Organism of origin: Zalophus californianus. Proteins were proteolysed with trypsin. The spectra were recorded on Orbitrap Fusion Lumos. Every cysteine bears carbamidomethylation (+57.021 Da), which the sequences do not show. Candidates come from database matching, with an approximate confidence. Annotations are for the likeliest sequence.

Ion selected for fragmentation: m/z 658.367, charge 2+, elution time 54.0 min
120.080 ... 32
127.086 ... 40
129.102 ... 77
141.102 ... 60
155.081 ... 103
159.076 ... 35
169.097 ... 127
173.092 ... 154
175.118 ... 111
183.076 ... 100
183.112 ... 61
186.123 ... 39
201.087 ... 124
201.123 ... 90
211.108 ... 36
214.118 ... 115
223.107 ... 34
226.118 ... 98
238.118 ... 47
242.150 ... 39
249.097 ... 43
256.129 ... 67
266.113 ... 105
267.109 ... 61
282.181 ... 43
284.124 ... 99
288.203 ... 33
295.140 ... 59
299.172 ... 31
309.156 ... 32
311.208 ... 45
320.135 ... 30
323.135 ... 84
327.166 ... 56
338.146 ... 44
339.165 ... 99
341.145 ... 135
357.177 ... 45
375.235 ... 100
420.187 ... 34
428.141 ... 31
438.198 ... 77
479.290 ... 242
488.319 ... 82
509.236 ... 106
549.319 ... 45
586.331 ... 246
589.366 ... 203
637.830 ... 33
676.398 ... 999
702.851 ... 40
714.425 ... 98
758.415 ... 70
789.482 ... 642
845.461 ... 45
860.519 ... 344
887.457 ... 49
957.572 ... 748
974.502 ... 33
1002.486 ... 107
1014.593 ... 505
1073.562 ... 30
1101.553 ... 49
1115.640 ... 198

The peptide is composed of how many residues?
13 amino acid residues.

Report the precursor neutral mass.
It comes to 1314.719 Da, via (m/z − 1.00728) × 2.

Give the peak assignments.
676.398 (y6) | 957.572 (y9) | 789.482 (y7) | 1014.593 (y10) | 860.519 (y8) | 479.290 (y9^2) | 589.366 (y5) | 1115.640 (y11) | 173.092 (a2) | 341.145 (b4-H2O) | 169.097 (internal PA) | 201.087 (b2) | 175.118 (y1) | 509.236 (b6-H2O) | 155.081 (internal GP) | 183.076 (b2-H2O) | 375.235 (y3) | 284.124 (b3-H2O) | 226.118 (internal GPA) | 201.123 (internal LS) | 488.319 (y4) | 438.198 (b5-H2O) | 256.129 (internal TGP) | 183.112 (internal LS-H2O) | 141.102 (internal PA-CO) | 327.166 (internal ATGP) | 238.118 (internal TGP-H2O) | 549.319 (y11-H2O^2) | 282.181 (internal PAL) | 127.086 (internal GP-CO) | 159.076 (internal TG) | 288.203 (y2)

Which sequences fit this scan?
EATGPALSTLSLR 0.99

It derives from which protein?
Monocyte differentiation antigen CD14 (CD14, A0A6J2DZM4), residues 234 to 246.

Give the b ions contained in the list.
b2.